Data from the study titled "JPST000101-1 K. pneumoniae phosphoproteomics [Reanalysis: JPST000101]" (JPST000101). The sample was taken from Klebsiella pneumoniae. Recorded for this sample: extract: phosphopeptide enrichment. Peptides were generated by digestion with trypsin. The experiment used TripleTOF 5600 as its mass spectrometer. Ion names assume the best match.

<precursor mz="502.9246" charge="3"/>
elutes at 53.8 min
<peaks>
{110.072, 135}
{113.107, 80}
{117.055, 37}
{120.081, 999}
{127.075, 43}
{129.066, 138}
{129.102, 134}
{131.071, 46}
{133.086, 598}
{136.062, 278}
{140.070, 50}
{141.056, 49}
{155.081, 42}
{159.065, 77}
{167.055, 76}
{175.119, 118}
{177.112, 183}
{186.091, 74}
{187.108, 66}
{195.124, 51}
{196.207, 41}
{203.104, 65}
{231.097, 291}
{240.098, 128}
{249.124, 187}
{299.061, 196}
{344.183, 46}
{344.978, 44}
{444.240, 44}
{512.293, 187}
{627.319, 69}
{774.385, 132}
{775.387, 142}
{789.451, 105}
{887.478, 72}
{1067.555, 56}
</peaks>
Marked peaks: 175.12 -> y(1) | 512.29 -> y(4) | 627.32 -> y(5) | 774.39 -> y(6) | 887.48 -> y(7) | 444.24 -> y(7)^2 | 249.12 -> a(2) | 344.18 -> internal-TEI | 110.07 -> imm H | 120.08 -> imm F
Peptide call: FETEIIFDHISR (prob. 90%)
Modified residues: none
Precursor mass error: +0.3 ppm
Share of listed intensity explained: 39%
Backbone bonds with an ion: 5 of 11
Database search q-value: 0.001
Observed mass: 1505.752 Da
Order not shown by the fragments: F1-I5, H9-S11